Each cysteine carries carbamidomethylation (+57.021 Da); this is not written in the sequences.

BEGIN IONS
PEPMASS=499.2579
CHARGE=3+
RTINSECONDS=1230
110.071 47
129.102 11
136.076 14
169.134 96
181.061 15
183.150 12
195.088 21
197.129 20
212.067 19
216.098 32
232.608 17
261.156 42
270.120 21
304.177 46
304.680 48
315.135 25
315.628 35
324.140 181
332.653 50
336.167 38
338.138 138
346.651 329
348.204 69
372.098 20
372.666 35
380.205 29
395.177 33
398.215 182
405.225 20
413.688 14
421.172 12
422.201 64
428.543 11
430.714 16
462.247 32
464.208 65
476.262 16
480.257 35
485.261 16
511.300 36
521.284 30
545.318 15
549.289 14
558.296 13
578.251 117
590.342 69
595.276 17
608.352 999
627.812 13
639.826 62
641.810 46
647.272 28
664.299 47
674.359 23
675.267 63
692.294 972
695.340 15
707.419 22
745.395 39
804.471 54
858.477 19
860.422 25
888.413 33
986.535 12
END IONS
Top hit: RFCNNPVPLHGGK (almost certain)
Precursor error: +0.3 ppm
Intensity explained: 77%
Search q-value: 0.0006
Measured neutral mass: 1494.752 Da
Residues the ladder does not order: R1-F2, G11-K13
Explained peaks:
| m/z | ion |
|---|---|
| 608.352 | y6+ |
| 692.294 | b5+ |
| 346.651 | b5++ |
| 398.215 | y4+ |
| 338.138 | b5-NH3++ |
| 578.251 | b4+ |
| 169.134 | int PV-CO |
| 348.204 | int PLH |
| 464.208 | b3+ |
| 675.267 | b5-NH3+ |
| 804.471 | y8+ |
| 304.680 | y6++ |
| 110.071 | immonium H |
| 664.299 | a5+ |
| 304.177 | b2+ |
| 261.156 | y3+ |
| 511.300 | y5+ |
| 888.413 | b7+ |
| 395.177 | b6++ |
| 462.247 | int PLHGG |
| 380.205 | y4-H2O+ |
| 860.422 | a7+ |
| 707.419 | y7+ |
| 195.088 | int HG |
| 405.225 | int PLHG |
| 197.129 | int PV |
| 232.608 | b3++ |
| 129.102 | y1-H2O+ |
Likely co-fragmented peptide: SQYEQLAEQNRK [z=3] - b2+ 216.098, y4+ 545.318, y5+ 674.359, y6+ 745.395, y7+ 858.477, y8+ 986.535

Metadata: Organism of origin: Lepeophtheirus salmonis. The sample: material: cement (egg string material); time: adult female; extract: SDS-PAGE gel band at 100 kDa. Enzyme used for proteolysis: trypsin. Fragmentation was carried out by HCD, with Orbitrap Eclipse as the instrument.